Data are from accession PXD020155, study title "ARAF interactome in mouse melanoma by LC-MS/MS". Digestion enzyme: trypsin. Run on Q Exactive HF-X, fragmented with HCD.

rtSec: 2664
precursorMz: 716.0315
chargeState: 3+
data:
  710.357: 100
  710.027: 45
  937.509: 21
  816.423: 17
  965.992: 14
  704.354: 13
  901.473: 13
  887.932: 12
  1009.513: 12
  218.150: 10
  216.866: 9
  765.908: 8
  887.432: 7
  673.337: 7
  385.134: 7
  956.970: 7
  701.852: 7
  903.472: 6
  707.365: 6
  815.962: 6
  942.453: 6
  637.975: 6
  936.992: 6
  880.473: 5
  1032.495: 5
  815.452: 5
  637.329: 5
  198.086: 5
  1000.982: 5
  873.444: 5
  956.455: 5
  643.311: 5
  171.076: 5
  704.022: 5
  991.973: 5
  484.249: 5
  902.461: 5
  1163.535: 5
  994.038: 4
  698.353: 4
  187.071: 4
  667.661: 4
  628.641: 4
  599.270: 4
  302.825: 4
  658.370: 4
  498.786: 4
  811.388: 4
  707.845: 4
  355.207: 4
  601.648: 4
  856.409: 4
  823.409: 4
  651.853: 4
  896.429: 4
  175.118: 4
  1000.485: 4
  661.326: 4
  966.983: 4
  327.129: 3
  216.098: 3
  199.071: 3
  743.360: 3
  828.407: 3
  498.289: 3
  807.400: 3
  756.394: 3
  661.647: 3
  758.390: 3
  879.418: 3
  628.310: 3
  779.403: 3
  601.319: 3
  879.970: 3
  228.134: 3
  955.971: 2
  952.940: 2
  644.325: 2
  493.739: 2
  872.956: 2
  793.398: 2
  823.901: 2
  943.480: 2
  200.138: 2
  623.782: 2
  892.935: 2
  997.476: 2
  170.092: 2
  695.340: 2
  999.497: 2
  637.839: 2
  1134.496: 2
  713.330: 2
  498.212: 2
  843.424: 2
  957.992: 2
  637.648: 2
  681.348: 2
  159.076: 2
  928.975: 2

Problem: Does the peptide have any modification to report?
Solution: Nope.

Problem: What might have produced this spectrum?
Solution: QSEGLTKEYDRLLEEHAK
Chance of being right: 99%

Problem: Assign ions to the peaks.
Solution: precursor-NH3³⁺ (710.36), precursor-H2O³⁺ (710.03), y13²⁺ (816.42), y16²⁺ (965.99), y15²⁺ (901.47), b15-NH3²⁺ (887.93), y17²⁺ (1009.51), y2 (218.15), y12²⁺ (765.91), b15-H2O²⁺ (887.43), b4-NH3 (385.13), y11²⁺ (701.85), y10²⁺ (637.33), b2-H2O (198.09), y17-NH3²⁺ (1000.98), b8 (873.44), b16-NH3²⁺ (956.46), b17-NH3²⁺ (991.97), y4 (484.25), internal-EG (187.07), b6-NH3 (599.27), y3 (355.21), y15³⁺ isotope (601.65), b8-NH3 (856.41), b14-NH3²⁺ (823.41), b15²⁺ (896.43), b17²⁺ (1000.49), b3-H2O (327.13), b2 (216.10), b2-NH3 (199.07), y8²⁺ (498.29), b13-H2O²⁺ (758.39), y15³⁺ (601.32), b16-H2O²⁺ (955.97), y14²⁺ (872.96), y2-H2O (200.14), b10-NH3 (1134.50), b5-NH3 (498.21), internal-EG-CO (159.08)